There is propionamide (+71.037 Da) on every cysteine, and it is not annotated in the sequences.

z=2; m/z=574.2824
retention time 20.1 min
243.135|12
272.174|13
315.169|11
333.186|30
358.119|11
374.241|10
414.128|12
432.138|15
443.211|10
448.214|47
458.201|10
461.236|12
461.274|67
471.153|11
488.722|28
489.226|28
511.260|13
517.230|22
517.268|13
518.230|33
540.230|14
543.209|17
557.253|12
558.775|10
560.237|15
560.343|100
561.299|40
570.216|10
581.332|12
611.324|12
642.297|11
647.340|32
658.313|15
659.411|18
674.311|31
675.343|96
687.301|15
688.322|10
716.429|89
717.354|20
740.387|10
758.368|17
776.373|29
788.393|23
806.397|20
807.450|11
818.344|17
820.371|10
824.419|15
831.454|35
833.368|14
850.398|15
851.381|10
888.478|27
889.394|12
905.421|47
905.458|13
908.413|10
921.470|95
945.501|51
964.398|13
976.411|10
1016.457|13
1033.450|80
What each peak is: 374.241 y(3); 461.274 y(4); 560.343 y(5); 659.411 y(6); 716.429 y(7); 831.454 y(8); 888.478 y(9); 945.501 y(10); 432.138 b(5); 687.301 b(8); 414.128 b(5)-H2O; 471.153 b(6)-H2O; 570.216 b(7)-H2O; 315.169 int VSQ
Top candidate: SDGGDGVVSQVK [99%]
PTMs: none
Chemical formula: C46H78N14O20
Precursor error: -1.2 ppm
Explained intensity: 30%
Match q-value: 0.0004
Protein: Contactin-1 (CNTN1, Q12860)
Taxon: Homo sapiens
Precursor neutral mass: 1146.550 Da
Cleavage: one end was not made by the enzyme

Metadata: Derived from Homo sapiens. The sample: material: cerebral cortex; clinical group: Alzheimer disease; extract: sarkosyl-insoluble fraction. Enzymatic digestion was performed using trypsin. Spectra from timsTOF Pro.